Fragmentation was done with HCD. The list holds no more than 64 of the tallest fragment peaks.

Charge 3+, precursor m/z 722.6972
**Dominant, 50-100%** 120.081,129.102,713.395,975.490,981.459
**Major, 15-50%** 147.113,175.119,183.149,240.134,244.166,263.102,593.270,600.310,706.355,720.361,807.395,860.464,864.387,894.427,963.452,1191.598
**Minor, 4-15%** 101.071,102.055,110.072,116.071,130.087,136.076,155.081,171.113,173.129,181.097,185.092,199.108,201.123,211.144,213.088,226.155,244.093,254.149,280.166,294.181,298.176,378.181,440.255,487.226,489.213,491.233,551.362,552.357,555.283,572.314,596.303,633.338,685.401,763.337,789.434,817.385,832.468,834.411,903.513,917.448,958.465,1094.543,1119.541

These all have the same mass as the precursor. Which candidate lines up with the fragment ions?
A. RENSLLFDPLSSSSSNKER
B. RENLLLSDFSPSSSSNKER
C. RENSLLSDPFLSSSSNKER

Option A. The b and y ions that match come to 15 for A, 5 for B and 8 for C.

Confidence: 0.99
Labelled peaks: 175.119 y1 +R; 633.338 y5; 720.361 y6 +S; 807.395 y7 +S; 894.427 y8 +S; 981.459 y9 +S; 491.233 y9^2; 1094.543 y10 +L; 1191.598 y11 +P; 596.303 y11^2; 487.226 b4; 600.310 b5 +L; 713.395 b6 +L; 860.464 b7 +F; 975.490 b8 +D; 963.452 y9-H2O; 958.465 b8-NH3; 572.314 a5; 685.401 a6; 832.468 a7; 173.129 int(SL-CO); 183.149 int(PL-CO); 185.092 int(DP-CO); 201.123 int(SL); 211.144 int(PL); 213.088 int(DP); 244.093 int(EN); 263.102 int(FD); 280.166 int(PLS-H2O); 298.176 int(PLS); 102.055 imm E; 120.081 imm F